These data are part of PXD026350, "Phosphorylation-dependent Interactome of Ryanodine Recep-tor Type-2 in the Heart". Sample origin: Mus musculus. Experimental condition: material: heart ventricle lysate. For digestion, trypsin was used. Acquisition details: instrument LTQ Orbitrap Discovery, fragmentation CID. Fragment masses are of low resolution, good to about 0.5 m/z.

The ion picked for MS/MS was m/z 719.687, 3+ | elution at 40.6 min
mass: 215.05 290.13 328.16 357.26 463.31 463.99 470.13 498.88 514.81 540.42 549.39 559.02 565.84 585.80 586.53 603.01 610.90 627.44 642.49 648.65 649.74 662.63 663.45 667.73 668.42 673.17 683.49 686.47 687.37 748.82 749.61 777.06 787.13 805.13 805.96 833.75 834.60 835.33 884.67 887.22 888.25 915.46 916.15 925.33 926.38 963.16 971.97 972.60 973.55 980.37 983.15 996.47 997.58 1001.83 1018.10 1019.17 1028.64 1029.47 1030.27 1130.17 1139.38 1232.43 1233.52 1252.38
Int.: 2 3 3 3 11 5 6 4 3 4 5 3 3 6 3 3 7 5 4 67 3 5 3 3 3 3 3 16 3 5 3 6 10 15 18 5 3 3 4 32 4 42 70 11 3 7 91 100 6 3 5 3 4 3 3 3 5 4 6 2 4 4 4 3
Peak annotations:
b_2 215.05
b_3 328.16
y_8++ 463.31
y_4 470.13
y_9++ 498.88
y_17+++ 648.65
y_12-H2O++ or y_18+++ 686.47
y_13++ 777.06
b_14++ 787.13
y_14++ 805.13
y_15++ 887.22
y_16++ 915.46
y_8 925.33
y_8 iso1 926.38
y_17++ 971.97
y_9 996.47
y_18++ 1028.64
y_10 1139.38
Peptide: TLLGYGYHLE[+14.0157]APDQDHASR
Certainty: 90%
Modified residues: methylation on E10
Formula: C95H141N27O31
Calculated monoisotopic mass: 2156.0287 Da
Explained intensity: 48%
Backbone bonds with an ion: 11 of 18
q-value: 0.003
Protein: Ryanodine receptor 2 (Ryr2, E9Q401)
Organism: Mus musculus
Observed mass: 2156.039 Da